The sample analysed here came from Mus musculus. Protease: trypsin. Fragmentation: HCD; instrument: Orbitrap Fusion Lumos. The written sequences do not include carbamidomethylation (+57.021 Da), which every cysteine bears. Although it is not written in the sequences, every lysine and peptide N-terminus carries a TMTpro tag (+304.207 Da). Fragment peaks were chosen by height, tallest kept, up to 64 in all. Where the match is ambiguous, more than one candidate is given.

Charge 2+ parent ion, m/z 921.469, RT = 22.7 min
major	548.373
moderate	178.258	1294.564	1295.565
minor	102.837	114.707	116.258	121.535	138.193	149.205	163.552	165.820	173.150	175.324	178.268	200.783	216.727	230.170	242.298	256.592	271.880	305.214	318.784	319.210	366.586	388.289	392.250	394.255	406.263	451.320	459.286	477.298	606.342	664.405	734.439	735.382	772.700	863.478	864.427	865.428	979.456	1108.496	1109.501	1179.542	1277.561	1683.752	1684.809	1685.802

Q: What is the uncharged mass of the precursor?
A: By the relation M = (m/z − 1.00728) × 2, M is 1840.923 Da.

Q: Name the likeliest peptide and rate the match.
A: TAEEEDEADPK
Match confidence: 99%

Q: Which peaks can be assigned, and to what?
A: 305.214 (cleaved tag), 406.263 (b1), 451.320 (y1), 459.286 (b2-18), 477.298 (b2), 548.373 (y2), 606.342 (b3), 734.439 (y4), 735.382 (b4), 863.478 (y5), 864.427 (b5), 979.456 (b6), 1108.496 (b7), 1109.501 (b7 M+1), 1179.542 (b8), 1294.564 (b9), 1295.565 (b9 M+1)